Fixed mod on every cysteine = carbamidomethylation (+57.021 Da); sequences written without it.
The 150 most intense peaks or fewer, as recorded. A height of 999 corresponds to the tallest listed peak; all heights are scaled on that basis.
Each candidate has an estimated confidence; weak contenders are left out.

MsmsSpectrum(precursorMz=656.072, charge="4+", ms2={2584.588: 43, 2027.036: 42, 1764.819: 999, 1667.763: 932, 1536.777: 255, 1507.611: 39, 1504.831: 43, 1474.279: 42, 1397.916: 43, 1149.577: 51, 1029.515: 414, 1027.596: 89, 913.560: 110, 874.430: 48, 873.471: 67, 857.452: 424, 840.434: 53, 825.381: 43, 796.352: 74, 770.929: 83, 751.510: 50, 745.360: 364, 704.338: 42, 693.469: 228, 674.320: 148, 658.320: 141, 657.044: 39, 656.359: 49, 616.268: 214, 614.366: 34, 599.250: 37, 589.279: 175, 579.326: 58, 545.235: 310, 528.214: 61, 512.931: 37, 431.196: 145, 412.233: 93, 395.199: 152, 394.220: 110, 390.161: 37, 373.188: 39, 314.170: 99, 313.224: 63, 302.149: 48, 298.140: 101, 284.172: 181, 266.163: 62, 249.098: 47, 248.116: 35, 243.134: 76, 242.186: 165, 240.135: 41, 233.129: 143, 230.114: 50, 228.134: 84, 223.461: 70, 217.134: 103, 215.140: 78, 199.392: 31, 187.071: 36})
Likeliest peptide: IKAPFGENPPYEEFEKAFDQHK (prob. 99%)
PTMs: none
Calculated mass: 2620.2598 Da
Explained intensity: 58%
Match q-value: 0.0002
Source protein: Uncharacterized aminotransferase OR putativesoluble hydrogenase, small subunit (NVIE_011960, A0A060HFQ8)
Taxon: Nitrososphaera viennensis
Observed mass: 2620.259 Da
Order not shown by the fragments: I1-K2, P4-G6, E7-N8, P10-Y11, F14-E15, F18-D19, H21-K22
Ion assignments:
187.071 internal GE
242.186 b2
266.163 y2-H2O
284.172 y2
302.149 internal PFG
313.224 b3
373.188 y6++
394.220 y3-H2O
395.199 y3-NH3
412.233 y3
431.196 internal PFGE
545.235 internal PFGEN
614.366 b6
674.320 y5
704.338 y11++
745.360 y6
825.381 y13-H2O++
840.434 b8-NH3
857.452 b8
873.471 y7
874.430 precursor+++
1149.577 y9
1667.763 y13
1764.819 y14

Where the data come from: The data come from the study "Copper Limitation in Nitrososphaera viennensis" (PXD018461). The sample was obtained from Nitrososphaera viennensis EN76. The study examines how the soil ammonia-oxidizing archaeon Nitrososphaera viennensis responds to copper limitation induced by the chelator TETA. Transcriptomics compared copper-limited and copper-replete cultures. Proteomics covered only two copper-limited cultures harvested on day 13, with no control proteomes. Sample conditions: strain: EN76; material: cells; treatment: copper limitation (TETA chelator); time: 13 days; extract: TRIzol protein extract. The digesting enzyme was trypsin. Instrument of acquisition: Q Exactive Plus. Multiply charged fragments may be listed at their singly charged m/z, since the data were charge-deconvoluted.